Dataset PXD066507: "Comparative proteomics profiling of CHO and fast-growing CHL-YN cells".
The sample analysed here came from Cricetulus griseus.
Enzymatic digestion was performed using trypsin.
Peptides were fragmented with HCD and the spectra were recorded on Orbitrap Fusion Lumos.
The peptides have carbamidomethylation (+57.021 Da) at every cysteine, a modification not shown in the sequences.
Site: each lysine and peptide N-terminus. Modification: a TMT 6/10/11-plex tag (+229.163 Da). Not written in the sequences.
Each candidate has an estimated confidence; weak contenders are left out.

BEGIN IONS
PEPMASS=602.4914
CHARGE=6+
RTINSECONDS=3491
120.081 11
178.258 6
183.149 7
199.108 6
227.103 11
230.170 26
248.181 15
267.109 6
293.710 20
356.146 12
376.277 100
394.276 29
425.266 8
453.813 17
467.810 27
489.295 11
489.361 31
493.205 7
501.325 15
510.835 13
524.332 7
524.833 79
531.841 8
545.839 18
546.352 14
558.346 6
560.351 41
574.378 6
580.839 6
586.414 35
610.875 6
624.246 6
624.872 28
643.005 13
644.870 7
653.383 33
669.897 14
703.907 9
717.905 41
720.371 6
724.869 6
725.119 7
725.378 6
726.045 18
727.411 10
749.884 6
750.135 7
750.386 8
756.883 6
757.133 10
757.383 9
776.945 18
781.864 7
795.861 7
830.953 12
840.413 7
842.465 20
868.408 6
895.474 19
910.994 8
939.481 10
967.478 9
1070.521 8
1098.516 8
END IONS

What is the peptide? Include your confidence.
KLSFNAEGEPEEHMVDNWRPAQPLK [0.99]

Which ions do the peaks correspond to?
376.28 [y1+], 489.36 [y2+], 586.41 [y3+], 293.71 [y3++], 669.90 [y9++], 727.41 [y10++], 776.95 [y11++], 842.47 [y12++], 910.99 [y13++], 726.05 [y16+++], 394.28 [b3++], 467.81 [b4++], 524.83 [b5++], 560.35 [b6++], 624.87 [b7++], 653.38 [b8++], 717.91 [b9++], 830.95 [b11++], 895.47 [b12++], 643.01 [b13+++], 644.87 [b8-NH3++], 199.11 [int(EP-CO)], 227.10 [int(EP)], 267.11 [int(EH)], 356.15 [int(EPE)], 493.21 [int(PEEH)], 624.25 [int(PEEHM)], 120.08 [Imm-F], 230.17 [tag ion]